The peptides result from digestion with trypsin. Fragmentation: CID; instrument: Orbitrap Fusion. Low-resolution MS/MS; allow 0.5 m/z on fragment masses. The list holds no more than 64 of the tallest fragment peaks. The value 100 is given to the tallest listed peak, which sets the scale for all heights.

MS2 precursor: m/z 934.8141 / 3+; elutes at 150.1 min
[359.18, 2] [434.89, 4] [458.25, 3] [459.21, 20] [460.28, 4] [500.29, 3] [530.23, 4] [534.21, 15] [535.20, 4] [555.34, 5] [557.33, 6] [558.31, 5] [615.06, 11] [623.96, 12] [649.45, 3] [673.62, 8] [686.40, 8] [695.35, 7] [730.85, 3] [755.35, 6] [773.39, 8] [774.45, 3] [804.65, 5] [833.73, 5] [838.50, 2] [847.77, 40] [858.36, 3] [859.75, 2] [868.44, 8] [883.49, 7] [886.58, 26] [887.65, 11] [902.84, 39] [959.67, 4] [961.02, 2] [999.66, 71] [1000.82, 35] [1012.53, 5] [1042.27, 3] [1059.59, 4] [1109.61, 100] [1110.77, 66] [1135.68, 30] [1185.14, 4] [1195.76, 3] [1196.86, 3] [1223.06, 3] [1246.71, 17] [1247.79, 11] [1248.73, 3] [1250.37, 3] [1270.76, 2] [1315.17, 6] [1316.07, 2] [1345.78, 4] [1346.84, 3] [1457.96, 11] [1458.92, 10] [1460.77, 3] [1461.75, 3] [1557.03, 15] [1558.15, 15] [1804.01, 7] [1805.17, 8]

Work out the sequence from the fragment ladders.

The precursor at m/z 934.8141, charge 3+, has a neutral mass of 2801.420 Da.

y ladder, read from the C-terminal end, beginning with water plus a proton (19.018):
y 534.21: +515.19 = unidentified residues
y 649.45: +115.24 = D
y 883.49: +234.04 = tentatively A + Y, or F + S, or H + P, or M(+15.99) + S, order unknown
y 1012.53: +129.04 = E
y 1109.61: +97.08 = P
y 1246.71: +137.10 = H
y 1345.78: +99.07 = V
y 1460.77: +114.99 = D
y 1804.01: +343.24 = unidentified residues
Step from the last y ion to MH+: 998.42 = unidentified residues

b series, N-terminal end first, starting from the mass of a proton (1.007):
b1 359.18: +358.17 = E with the terminal +229.16
b2 458.25: +99.07 = V
b3 557.33: +99.08 = V
b4 686.40: +129.07 = E
b5 773.39: +86.99 = S
b6 886.58: +113.19 = L/I
b7 999.66: +113.08 = L/I
b9 1195.76: +196.10 = tentatively P + V, order unknown
b11 1457.96: +262.20 = tentatively D + F, or D + M(+15.99), or M + M, or V + Y, order unknown
b12 1557.03: +99.07 = V

The complement of y 1460.77 lies 146.91 from b 1195.76: F

Combined: (+229.16)-EVVESLL<gap 196.10>FDVHPE<gap 234.04>D<gap 515.19>. These steps give only the mass of each gap. Mass does not tell L from I, so L stands for either.

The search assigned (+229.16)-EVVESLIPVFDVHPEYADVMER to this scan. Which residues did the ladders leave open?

196.10: PV, 196.121 by calculation
234.04: YA, 234.100 by calculation
515.19: VMER, 515.253 by calculation
Its calculated mass is 2801.415 Da, and the precursor gives 2801.420.

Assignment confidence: secure
Explained peaks: 359.18 is b1, 458.25 is b2, 534.21 is y4, 535.20 is y4 isotope, 555.34 is y9++, 557.33 is b3, 623.96 is y10++, 649.45 is y5, 673.62 is y11++, 686.40 is b4, 730.85 is y12++, 773.39 is b5, 774.45 is b5 isotope, 804.65 is y13++, 838.50 is b13-H2O++, 847.77 is b13++, 883.49 is y7, 886.58 is b6, 887.65 is b6 isotope, 902.84 is y15++, 999.66 is b7, 1000.82 is b7 isotope, 1012.53 is y8, 1042.27 is b16++, 1109.61 is y9, 1110.77 is y9 isotope, 1195.76 is b9, 1196.86 is b9 isotope, 1246.71 is y10, 1247.79 is y10 isotope, 1250.37 is b20++, 1345.78 is y11, 1346.84 is y11 isotope, 1457.96 is b11, 1458.92 is b11 isotope, 1460.77 is y12, 1461.75 is y12 isotope, 1557.03 is b12, 1558.15 is b12 isotope, 1804.01 is y15, 1805.17 is y15 isotope